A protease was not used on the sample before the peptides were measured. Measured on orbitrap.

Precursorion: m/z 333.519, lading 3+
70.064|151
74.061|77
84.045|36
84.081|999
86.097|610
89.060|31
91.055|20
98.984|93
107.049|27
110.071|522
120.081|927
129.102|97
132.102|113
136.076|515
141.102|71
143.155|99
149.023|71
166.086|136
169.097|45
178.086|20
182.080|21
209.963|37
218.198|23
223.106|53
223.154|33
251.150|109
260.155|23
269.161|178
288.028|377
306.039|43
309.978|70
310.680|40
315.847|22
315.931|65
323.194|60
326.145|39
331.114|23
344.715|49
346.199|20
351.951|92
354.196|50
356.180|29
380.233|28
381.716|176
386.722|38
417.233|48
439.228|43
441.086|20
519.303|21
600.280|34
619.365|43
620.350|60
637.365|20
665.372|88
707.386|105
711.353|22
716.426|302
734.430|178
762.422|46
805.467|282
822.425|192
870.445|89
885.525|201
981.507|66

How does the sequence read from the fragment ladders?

The precursor, m/z 333.519 with charge state 3+, has neutral mass 997.535 Da.

y series read C-terminus first; origin at water plus a proton (19.018):
y1 132.102: +113.084 = L/I
y2 269.161: +137.059 = H
y4 519.303: +250.142 = a mass that would fit H + L/I
y5 620.350: +101.047 = T
y6 707.386: +87.036 = S
y7 870.445: +163.059 = Y
Delta (MH+ - last y): 128.10 = K

Reading, N- to C-terminus: KYST<gap 250.142>HL (unresolved stretches are given as masses). L = Leu or Ile.

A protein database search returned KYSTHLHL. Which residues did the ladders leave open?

HL weighs 250.143, for the gap of 250.142.
The whole peptide comes to 997.535 Da, against 997.535 measured.

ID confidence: 99%
Peak annotations:
immonium T	74.061
immonium K-17	84.081
immonium L/I	86.097
immonium H	110.071
y1	132.102
immonium Y	136.076
y2-18	251.150
y4(2+)	260.155
y2	269.161
y5(2+)	310.680
int STH	326.145
y6(2+)	354.196
int STHL	439.228
y4	519.303
b5-17	600.280
y5	620.350
y6	707.386
y7	870.445